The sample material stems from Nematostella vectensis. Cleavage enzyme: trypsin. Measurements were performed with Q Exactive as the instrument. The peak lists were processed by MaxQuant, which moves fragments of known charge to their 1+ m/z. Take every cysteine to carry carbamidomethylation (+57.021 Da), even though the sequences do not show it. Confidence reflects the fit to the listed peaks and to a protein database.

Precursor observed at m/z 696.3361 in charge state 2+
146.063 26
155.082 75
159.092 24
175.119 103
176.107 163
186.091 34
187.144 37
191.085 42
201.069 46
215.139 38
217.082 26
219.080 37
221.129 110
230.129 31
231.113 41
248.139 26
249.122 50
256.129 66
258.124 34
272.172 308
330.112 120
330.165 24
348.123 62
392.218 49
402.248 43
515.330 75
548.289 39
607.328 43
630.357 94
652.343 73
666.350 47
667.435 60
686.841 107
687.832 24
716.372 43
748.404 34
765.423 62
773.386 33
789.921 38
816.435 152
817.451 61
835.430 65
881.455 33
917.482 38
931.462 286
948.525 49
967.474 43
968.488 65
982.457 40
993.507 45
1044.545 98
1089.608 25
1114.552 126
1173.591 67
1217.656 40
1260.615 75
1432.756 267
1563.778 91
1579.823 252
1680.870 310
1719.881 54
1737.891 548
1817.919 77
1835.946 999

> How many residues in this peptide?
11 residues.

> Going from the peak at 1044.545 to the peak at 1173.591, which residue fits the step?
That is a gap of 129.046, so it matches glutamate (E) (residue mass 129.043).

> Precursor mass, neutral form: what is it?
The expression (m/z − 1.00728) × 2 evaluates to 1390.658 Da.

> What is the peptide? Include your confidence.
- MSELDWDLVQR (0.99)

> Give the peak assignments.
immonium W: 159.092
y1: 175.119
a2: 191.085
b2-H2O: 201.069
b2: 219.080
b3-H2O: 330.112
int SEL: 330.165
b3: 348.123
y3: 402.248
y4: 515.330
y5: 630.357
y6: 816.435
y7: 931.462
y8: 1044.545
y9: 1173.591
y10: 1260.615

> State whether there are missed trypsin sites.
It has none.